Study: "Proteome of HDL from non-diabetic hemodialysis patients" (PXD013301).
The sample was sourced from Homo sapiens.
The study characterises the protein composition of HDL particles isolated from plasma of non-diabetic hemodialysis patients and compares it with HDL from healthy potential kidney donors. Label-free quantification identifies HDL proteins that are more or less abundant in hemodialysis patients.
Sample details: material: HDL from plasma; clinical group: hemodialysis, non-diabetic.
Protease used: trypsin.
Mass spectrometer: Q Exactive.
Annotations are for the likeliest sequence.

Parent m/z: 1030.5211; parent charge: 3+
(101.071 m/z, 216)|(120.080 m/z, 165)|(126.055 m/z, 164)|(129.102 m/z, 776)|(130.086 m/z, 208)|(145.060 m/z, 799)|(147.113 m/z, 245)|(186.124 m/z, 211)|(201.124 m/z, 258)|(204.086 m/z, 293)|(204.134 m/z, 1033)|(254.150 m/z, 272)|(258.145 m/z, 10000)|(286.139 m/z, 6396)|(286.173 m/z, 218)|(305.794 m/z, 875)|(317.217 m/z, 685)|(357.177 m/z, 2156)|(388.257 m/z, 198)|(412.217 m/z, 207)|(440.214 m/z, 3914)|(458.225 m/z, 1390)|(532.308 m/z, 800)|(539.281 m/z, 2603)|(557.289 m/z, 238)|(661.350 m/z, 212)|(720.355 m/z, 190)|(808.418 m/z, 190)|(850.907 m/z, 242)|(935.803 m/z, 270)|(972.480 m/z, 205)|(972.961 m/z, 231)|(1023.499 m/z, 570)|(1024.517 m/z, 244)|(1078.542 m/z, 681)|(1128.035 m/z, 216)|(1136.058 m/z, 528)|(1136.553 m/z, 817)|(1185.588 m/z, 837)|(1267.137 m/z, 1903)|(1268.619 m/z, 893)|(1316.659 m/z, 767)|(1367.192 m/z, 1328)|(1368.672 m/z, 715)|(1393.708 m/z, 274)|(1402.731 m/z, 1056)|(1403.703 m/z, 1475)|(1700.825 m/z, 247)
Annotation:
101.071: imm Q
120.080: imm F
129.102: y1-H2O+
130.086: y1-NH3+
145.060: a1+
147.113: y1+
186.124: y2-H2O+
201.124: internal-TV
204.134: y2+
258.145: a2+
286.139: b2+
286.173: internal-LAT
317.217: y3+
357.177: b3+
388.257: y4+
440.214: b4-H2O+
458.225: b4+
532.308: y6+
539.281: b5-H2O+
557.289: b5+
661.350: y7+
720.355: b6+
808.418: y8+
850.907: y16++
972.480: y18++
1023.499: y10+
1024.517: precursor-H2O+++
1078.542: y20++
1136.058: y21++
1136.553: y21++ 13C
1185.588: y22++
1267.137: y23++
1268.619: y12-NH3+
1316.659: y24++
1367.192: y25++
1393.708: y26-H2O++
1700.825: y16+
Rank 1: [Carbamidomethyl]-DLATVYVDVLKDSGRDYVSQFEGSALGK (confidence 65%); else D[Carbamidomethyl]LATVYVDVLKDSGRDYVSQFEGSALGK (confidence 5%); else other (confidence 30%)
Same sequence; the site is what is uncertain.
Measured neutral mass: 3088.541 Da